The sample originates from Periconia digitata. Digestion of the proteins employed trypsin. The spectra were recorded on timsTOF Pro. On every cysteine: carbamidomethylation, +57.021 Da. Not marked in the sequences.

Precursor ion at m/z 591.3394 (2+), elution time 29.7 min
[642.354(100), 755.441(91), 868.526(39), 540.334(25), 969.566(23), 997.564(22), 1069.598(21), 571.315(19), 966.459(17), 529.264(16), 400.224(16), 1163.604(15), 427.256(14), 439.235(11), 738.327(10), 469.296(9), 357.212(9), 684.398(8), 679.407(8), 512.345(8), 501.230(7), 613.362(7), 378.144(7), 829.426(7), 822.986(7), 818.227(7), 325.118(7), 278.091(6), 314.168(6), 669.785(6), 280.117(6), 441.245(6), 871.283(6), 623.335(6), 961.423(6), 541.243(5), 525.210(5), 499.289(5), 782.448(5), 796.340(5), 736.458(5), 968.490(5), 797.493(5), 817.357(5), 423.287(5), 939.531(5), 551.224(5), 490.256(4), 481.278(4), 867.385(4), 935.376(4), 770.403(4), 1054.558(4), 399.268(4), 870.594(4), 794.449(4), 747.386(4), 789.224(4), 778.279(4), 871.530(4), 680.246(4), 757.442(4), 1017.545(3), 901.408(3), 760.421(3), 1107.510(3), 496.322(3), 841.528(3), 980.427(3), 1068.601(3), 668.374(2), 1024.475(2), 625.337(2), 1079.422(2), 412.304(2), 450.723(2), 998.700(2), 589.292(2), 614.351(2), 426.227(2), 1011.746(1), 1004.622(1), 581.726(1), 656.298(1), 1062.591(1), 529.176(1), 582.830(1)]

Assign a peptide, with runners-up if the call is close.
LAELILEPQR
ID confidence: 99%

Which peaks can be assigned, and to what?
314.168 -> b3, 400.224 -> y3, 427.256 -> b4, 499.289 -> y8^2, 512.345 -> a5, 529.264 -> y4, 540.334 -> b5, 582.830 -> precursor-17^2, 625.337 -> y5-17, 642.354 -> y5, 755.441 -> y6, 868.526 -> y7, 997.564 -> y8, 1068.601 -> y9

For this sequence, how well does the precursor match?
The error is -14.6 ppm, given a calculated m/z of 591.3481.

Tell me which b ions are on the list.
b3, b4 and b5.